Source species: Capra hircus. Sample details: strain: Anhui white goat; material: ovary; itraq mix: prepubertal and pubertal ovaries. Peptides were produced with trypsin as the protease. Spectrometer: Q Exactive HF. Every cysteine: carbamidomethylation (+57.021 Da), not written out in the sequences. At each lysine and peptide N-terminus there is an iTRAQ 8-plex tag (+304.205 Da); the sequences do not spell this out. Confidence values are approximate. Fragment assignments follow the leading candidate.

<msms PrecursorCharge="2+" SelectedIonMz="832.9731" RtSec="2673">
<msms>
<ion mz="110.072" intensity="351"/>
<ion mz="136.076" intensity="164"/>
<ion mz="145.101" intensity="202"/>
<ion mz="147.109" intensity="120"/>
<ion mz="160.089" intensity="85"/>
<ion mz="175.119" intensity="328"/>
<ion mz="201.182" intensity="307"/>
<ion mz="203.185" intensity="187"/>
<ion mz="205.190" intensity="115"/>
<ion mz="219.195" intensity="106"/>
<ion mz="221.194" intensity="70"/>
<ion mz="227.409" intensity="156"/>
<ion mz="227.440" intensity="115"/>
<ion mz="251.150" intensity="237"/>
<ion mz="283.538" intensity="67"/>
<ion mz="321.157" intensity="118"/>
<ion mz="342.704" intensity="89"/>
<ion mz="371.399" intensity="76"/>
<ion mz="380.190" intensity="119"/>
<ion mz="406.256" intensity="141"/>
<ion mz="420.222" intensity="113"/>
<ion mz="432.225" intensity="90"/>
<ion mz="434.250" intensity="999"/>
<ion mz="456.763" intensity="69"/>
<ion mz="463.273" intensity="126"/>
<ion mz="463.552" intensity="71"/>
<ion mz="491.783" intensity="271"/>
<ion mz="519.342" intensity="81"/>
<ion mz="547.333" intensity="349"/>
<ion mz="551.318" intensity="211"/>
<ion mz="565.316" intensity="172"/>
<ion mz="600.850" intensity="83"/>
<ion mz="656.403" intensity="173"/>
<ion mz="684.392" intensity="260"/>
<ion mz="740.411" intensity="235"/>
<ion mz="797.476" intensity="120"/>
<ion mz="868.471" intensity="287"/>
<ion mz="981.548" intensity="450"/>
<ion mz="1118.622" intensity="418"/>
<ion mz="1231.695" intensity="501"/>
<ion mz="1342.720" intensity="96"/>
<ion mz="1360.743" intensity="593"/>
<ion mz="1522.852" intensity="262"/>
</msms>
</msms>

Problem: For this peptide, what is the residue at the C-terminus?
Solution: Arginine, R.

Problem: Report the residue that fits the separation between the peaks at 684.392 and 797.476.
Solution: The match is leucine or isoleucine (L/I): gap 113.084, residue mass 113.084.

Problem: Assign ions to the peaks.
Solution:
434.250: b1
1231.695: y10
981.548: y8
1118.622: y9
110.072: imm(H)
547.333: b2
175.119: y1
868.471: y7
491.783: b6(2+)
684.392: b3
251.150: internal LH
740.411: y6
656.403: a3
565.316: b7(2+)
136.076: imm(Y)
406.256: a1
463.273: b5(2+)
797.476: b4
321.157: y2-NH3
420.222: y3-NH3
432.225: internal QGFV
519.342: a2

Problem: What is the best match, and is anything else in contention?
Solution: ELHLQGFVVYR
Assignment confidence: 0.99